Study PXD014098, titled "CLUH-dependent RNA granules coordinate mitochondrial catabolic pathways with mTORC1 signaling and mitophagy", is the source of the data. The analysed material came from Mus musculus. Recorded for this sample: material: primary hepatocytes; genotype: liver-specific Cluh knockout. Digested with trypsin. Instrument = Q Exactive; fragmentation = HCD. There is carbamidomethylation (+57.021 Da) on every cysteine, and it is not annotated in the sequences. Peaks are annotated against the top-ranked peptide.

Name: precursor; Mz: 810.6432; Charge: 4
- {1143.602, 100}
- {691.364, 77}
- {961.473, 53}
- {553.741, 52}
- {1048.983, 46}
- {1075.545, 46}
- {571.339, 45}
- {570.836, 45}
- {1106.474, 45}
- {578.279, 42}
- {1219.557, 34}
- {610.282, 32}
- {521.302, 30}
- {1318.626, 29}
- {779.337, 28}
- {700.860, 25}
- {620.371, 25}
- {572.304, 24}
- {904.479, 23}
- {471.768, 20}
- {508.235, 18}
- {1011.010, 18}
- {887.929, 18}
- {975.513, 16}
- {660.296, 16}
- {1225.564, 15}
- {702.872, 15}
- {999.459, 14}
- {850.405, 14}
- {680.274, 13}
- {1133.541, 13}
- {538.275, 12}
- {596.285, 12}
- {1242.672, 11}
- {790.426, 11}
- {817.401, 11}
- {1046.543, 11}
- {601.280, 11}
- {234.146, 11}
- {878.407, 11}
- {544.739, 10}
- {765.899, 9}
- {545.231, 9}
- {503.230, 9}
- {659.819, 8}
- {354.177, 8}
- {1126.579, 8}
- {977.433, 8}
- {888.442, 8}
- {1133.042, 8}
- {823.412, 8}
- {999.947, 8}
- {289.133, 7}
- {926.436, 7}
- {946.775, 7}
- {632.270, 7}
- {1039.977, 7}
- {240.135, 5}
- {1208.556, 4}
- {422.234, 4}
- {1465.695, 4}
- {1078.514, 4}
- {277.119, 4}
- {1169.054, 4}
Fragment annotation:
y2 +SK 234.146
y5 +SQE 578.279
y6 +L 691.364
y7 +V 790.426
y8 +N 904.479
y9 +A 975.513
y10 +A 1046.543
y11 +P 1143.602
y11^2 572.304
y12 +V 1242.672
y14^2 +CK 765.899
y15^2 +D 823.412
y17^2 +FE 961.473
y18^2 +V 1011.010
b8 817.401
b9 +C 977.433
b10 +E 1106.474
b10^2 553.741
b11 +L 1219.557
b11^2 610.282
b12 +V 1318.626
b12^2 659.819
b13 +F 1465.695
b17^2 999.459
b18^2 +V 1048.983
b22^2 1225.564
b23^3 +V 850.405
y11-17 1126.579
b10-18^2 544.739
b10-17^2 545.231
b11-18^2 601.280
b18-18^2 1039.977
PAA internal 240.135
FE internal 277.119
CK internal 289.133
PAAN internal 354.177
DCKV internal 503.230
Best match: LGMRGSNTCELVFEDCKVPAANVLSQESK
Match confidence: 0.99
PTMs: only the fixed ones
Calculated mass: 3238.5421 Da
Mass error: +0.5 ppm
Bonds covered: 17 of 28
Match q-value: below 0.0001
From protein: Isovaleryl-CoA dehydrogenase, mitochondrial (Ivd, Q9JHI5)
Protein positions: 244-272
Organism: Mus musculus